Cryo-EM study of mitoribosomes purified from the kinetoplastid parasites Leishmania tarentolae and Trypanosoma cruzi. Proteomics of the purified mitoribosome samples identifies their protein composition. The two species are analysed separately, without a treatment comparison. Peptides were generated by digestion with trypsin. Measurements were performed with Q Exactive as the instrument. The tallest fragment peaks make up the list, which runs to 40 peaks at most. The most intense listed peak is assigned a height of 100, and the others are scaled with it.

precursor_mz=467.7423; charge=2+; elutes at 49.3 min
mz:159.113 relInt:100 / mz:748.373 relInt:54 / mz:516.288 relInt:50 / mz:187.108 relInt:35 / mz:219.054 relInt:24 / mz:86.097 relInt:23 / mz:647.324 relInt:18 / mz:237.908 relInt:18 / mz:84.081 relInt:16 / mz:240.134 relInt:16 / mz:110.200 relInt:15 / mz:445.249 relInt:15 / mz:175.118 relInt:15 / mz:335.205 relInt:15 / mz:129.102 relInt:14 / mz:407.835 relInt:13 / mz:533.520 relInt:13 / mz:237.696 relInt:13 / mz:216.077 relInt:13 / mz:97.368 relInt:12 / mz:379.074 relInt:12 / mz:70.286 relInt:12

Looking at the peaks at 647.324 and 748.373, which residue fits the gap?
The peaks are 101.049 apart, matching threonine (T) with residue mass 101.048.

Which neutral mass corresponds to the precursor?
Using (m/z − 1.00728) × 2, the mass is 933.470 Da.

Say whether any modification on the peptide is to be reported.
No modification to report.

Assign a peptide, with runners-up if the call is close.
SVTMANVGR - 99%

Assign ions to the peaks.
159.113 = a2, 175.118 = y1, 187.108 = b2, 445.249 = y4, 516.288 = y5, 647.324 = y6, 748.373 = y7